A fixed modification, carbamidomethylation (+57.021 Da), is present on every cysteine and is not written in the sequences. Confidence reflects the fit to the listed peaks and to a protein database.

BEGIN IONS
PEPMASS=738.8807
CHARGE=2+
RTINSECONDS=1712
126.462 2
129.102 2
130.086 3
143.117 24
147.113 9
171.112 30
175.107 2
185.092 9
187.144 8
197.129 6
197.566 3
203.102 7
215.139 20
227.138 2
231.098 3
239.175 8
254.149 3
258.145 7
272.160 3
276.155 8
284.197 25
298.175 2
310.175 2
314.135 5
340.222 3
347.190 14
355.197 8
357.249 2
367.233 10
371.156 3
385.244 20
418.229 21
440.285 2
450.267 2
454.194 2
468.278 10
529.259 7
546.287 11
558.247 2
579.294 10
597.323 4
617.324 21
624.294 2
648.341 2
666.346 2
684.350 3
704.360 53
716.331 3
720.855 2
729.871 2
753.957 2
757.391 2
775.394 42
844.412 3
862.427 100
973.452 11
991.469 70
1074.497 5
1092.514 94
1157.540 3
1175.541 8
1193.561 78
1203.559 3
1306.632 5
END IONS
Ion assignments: {"147.113": "y1", "276.155": "y2", "347.190": "y3", "418.229": "y4", "546.287": "y5", "617.324": "y6", "704.360": "y7", "775.394": "y8", "862.427": "y9", "991.469": "y10", "1092.514": "y11", "1193.561": "y12", "171.112": "b2", "284.197": "b3", "385.244": "b4", "129.102": "y1-H2O", "130.086": "y1-NH3", "258.145": "y2-H2O", "529.259": "y5-NH3", "844.412": "y9-H2O", "973.452": "y10-H2O", "1074.497": "y11-H2O", "367.233": "b4-H2O", "468.278": "b5-H2O", "597.323": "b6-H2O", "684.350": "b7-H2O", "143.117": "a2", "357.249": "a4", "729.871": "prec-H2O++", "175.107": "TT-CO internal", "185.092": "TT-H2O internal", "187.144": "LT-CO internal", "197.129": "LT-H2O internal", "203.102": "TT internal", "215.139": "LT internal", "231.098": "TE internal"}
Potential peptides: {"GLLTTESASAQAAEK": "99%"}
Molecular formula: C61H105N17O25; Calculated mass: 1475.7468 Da; Intensity explained: 88%; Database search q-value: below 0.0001; Organism: Sordaria macrospora; Residues whose order the peaks leave open: G1-L2

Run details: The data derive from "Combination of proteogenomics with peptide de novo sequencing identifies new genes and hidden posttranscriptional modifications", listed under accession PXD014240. The sample was sourced from Sordaria macrospora. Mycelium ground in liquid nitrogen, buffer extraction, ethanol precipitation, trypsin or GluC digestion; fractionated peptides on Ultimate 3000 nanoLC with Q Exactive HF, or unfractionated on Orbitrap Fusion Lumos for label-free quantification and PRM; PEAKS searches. Experimental condition: strain: R19027 (wild type); genotype: wild type; genome: PRJNA391581; material: mycelium; time: 7 days; medium: BMM liquid medium; method: trypsin digestion, pH 8. Protein digestion was performed with trypsin.